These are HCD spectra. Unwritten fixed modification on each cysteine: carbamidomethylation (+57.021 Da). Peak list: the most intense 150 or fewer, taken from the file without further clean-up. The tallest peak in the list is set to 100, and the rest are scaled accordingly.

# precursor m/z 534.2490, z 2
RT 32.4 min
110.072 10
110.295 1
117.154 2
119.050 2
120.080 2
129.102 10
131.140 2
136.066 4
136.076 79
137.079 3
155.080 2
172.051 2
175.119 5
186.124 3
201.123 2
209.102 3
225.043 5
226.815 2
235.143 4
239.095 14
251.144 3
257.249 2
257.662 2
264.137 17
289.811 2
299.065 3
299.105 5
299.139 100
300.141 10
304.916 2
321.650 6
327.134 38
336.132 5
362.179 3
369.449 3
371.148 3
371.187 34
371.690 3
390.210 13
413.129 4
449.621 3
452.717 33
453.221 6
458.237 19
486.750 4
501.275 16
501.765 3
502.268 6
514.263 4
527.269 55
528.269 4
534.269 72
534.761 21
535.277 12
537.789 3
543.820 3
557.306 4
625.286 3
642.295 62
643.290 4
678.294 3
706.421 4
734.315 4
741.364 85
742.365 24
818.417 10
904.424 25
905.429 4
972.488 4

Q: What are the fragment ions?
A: 110.07 -> imm H, 136.08 -> imm Y, 137.08 -> imm Y isotope, 175.12 -> y1, 264.14 -> y4^2, 299.14 -> a2, 300.14 -> a2 isotope, 321.65 -> y5^2, 327.13 -> b2, 362.18 -> y6-H2O^2, 371.19 -> y6^2, 371.69 -> y6^2 isotope, 390.21 -> y3, 452.72 -> y7^2, 453.22 -> y7^2 isotope, 527.27 -> y4, 528.27 -> y4 isotope, 642.30 -> y5, 678.29 -> b5, 741.36 -> y6, 742.37 -> y6 isotope, 904.42 -> y7, 905.43 -> y7 isotope

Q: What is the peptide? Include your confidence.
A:
- YYVDHNTR, probability 99%

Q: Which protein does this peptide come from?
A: NEDD4-like E3 ubiquitin-protein ligase WWP1 (WWP1, Q9H0M0), residues 366 to 373; the same sequence is also encoded elsewhere (other genes: 1).

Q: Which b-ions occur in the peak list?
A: b2 and b5.

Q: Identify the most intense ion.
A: The signal at m/z 299.139 corresponds to a2, namely the first 2 residues (YY), charge 1+, minus CO.